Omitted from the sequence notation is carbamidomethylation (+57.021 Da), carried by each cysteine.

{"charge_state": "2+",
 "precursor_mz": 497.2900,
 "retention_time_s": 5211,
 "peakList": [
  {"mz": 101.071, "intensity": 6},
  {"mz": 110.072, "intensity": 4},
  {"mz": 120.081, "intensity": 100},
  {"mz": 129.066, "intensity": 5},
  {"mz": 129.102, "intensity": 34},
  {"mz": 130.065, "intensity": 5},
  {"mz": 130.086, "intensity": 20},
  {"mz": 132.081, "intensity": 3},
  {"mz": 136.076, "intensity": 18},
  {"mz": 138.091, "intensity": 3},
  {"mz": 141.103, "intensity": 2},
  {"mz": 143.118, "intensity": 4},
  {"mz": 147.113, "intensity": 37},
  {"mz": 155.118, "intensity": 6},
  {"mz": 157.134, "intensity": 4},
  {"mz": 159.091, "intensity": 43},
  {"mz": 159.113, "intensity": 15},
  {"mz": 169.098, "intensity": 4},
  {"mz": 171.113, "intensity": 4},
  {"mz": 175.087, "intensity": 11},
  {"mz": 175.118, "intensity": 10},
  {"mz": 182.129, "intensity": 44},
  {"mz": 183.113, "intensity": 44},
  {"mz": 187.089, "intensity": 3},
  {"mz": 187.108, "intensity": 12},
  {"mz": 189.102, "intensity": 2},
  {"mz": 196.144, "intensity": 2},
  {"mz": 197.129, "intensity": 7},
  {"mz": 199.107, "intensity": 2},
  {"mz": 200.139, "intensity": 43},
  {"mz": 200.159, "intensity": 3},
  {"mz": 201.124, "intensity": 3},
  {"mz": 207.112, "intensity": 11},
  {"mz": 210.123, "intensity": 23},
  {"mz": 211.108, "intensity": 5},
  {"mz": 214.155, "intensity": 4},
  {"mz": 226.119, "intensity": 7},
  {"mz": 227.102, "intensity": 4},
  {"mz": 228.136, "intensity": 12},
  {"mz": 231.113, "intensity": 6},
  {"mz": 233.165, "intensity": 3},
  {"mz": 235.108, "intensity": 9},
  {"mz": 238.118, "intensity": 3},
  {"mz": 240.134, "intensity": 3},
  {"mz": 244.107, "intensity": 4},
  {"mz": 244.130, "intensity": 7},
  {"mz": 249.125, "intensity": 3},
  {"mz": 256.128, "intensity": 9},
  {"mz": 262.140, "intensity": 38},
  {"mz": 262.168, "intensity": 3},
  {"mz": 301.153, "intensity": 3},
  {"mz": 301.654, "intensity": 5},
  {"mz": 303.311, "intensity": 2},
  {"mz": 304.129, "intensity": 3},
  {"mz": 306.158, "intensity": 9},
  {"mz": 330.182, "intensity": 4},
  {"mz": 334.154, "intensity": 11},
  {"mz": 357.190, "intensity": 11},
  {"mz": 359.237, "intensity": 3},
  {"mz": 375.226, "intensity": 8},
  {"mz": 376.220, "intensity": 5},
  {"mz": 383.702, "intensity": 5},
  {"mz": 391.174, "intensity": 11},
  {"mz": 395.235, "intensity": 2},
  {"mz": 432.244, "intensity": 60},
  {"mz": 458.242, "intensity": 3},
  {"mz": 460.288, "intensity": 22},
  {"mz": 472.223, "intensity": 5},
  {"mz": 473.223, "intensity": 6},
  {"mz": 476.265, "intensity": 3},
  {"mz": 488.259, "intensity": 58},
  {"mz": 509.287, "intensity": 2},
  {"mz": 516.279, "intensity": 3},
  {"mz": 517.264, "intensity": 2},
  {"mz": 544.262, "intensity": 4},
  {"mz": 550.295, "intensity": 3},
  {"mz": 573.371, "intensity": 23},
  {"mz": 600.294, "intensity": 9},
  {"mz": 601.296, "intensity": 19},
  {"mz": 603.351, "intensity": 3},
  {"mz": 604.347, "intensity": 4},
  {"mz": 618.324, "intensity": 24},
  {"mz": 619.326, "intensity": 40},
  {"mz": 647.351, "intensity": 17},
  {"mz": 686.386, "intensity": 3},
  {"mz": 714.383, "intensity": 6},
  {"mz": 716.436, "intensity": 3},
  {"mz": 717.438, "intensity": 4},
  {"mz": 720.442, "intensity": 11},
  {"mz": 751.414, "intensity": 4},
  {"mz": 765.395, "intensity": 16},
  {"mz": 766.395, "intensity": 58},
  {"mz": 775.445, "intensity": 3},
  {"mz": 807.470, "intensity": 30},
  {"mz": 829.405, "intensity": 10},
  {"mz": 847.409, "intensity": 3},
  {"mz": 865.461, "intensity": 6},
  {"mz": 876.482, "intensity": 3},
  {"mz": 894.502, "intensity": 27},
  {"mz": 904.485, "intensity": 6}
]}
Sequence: VSSFLTALR
Estimated confidence: very high
Other possibilities: none in contention
Mods: none; Molecular formula: C45H76N12O13; Calculated mass: 992.5655 Da; Precursor mass error: -0.0 ppm; Backbone bonds with an ion: 7 of 8; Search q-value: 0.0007; Measured neutral mass: 992.565 Da; Order taken from the database: A7-L8
Fragment annotation: 120.08 -> immonium F, 807.47 -> y7, 894.50 -> y8, 573.37 -> y5, 460.29 -> y4, 159.11 -> a2, 187.11 -> b2, 720.44 -> y6, 175.12 -> y1, 256.13 -> b3-H2O, 169.10 -> b2-H2O, 359.24 -> y3, 516.28 -> b5-H2O, 395.24 -> y7-H2O^2+

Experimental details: Proteins were proteolysed with trypsin. These are HCD spectra.